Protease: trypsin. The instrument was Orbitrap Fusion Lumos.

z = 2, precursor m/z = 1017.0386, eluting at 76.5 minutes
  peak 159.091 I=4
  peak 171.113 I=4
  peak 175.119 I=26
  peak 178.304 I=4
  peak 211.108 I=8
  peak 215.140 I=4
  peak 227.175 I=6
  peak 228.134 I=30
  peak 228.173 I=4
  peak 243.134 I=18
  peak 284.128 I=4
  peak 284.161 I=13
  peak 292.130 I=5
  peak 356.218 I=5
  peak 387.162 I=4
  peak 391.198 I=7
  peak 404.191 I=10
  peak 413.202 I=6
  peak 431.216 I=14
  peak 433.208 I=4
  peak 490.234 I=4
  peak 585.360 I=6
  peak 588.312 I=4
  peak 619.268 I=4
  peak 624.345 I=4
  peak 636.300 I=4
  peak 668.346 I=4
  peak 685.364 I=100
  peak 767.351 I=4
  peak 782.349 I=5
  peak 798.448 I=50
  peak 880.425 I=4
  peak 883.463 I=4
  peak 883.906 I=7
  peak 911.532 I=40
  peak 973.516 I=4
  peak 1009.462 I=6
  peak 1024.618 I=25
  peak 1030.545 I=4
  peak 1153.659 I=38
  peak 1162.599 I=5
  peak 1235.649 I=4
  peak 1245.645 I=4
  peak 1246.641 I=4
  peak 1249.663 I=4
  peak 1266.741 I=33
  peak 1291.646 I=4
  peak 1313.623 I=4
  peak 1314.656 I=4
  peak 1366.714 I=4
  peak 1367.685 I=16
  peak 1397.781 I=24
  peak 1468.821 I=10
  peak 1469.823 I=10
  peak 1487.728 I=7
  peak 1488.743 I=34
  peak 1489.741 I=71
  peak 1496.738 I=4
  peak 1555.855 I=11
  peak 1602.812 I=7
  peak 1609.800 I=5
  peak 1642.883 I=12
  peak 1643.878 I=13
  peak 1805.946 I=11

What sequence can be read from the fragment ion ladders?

Precursor (2+) at m/z 1017.0386: neutral mass 2032.063 Da.

The y series is read from the C-terminus and starts from water plus a proton (19.018):
y(n) 404.191: +385.173 = residues not identified by this step
y(n) 588.312: +184.121 = a gap, perhaps A + L/I
y(n) 685.364: +97.052 = P
y(n) 798.448: +113.084 = L/I
y(n) 911.532: +113.084 = L/I
y(n) 1024.618: +113.086 = L/I
y(n) 1153.659: +129.041 = E
y(n) 1266.741: +113.082 = L/I
y(n) 1397.781: +131.040 = M
y(n) 1468.821: +71.040 = A
y(n) 1555.855: +87.034 = S
y(n) 1642.883: +87.028 = S
y(n) 1805.946: +163.063 = Y
Final y -> MH+: 227.12 = a gap, perhaps A + R, or L/I + N, or Q + V

The b ladder begins at 1.007 (a proton) and is read from the N-terminus:
b2 228.134: +227.127 = a gap, perhaps A + R, or L/I + N, or Q + V
b3 391.198: +163.064 = Y
b(n) 636.300: +245.102 = a gap, perhaps M + N
b(n) 880.425: +244.125 = a gap, perhaps F + P, or L/I + M
b(n) 1009.462: +129.037 = E

Combined: (227.127 Da)YSSAMLELLLP(184.121 Da)(385.173 Da). These steps give only the mass of each gap. Each L may be isoleucine.

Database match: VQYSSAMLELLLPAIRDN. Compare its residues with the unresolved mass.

227.127 = VQ (calculated 227.127)
184.121 = AI (calculated 184.121)
385.173 = RDN (calculated 385.171)
The peptide's calculated mass is 2032.066 Da.

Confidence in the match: 99%
Fragment matches: 211.11 b2-NH3, 215.14 internal-LE-CO, 227.18 internal-LL, 228.13 b2, 243.13 internal-LE, 292.13 internal-QY, 356.22 internal-LEL, 387.16 y3-NH3, 391.20 b3, 404.19 y3, 588.31 y5, 619.27 b6-NH3, 636.30 b6, 685.36 y6, 798.45 y7, 880.43 b8, 911.53 y8, 1009.46 b9, 1024.62 y9, 1153.66 y10, 1266.74 y11, 1397.78 y12, 1468.82 y13, 1469.82 y13 iso1, 1555.86 y14, 1642.88 y15, 1643.88 y15 iso1, 1805.95 y16